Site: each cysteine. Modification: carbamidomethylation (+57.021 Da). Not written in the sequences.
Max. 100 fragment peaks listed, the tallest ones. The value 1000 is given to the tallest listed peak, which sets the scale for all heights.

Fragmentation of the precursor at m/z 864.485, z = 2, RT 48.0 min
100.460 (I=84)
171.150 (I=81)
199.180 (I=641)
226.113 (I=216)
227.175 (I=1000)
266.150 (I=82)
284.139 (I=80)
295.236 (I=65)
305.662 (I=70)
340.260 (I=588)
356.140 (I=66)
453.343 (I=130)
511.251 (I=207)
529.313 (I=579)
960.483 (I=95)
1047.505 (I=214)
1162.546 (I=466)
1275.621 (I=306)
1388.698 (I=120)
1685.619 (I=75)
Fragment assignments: a2 199.180 | b2 227.175 | internal PW 284.139 | b3 340.260 | b4 453.343 | y4 529.313 | y8 960.483 | y9 1047.505 | y10 1162.546 | y11 1275.621 | y12 1388.698
Putative peptide: LIIILDSENSTPWVK [0.99]
Modified residues: none | Calculated mass: 1726.9505 Da | Share of listed intensity explained: 82% | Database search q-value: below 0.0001

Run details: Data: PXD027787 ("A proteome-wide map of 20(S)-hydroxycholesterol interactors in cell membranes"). The analysed material came from Mus musculus. The sample: strain: NIH3T3; material: cell lysate; extract: biotinylated 20(S)-hydroxycholesterol probe pulldown. Enzymatic digestion was performed using trypsin. MS2 fragmentation method: HCD.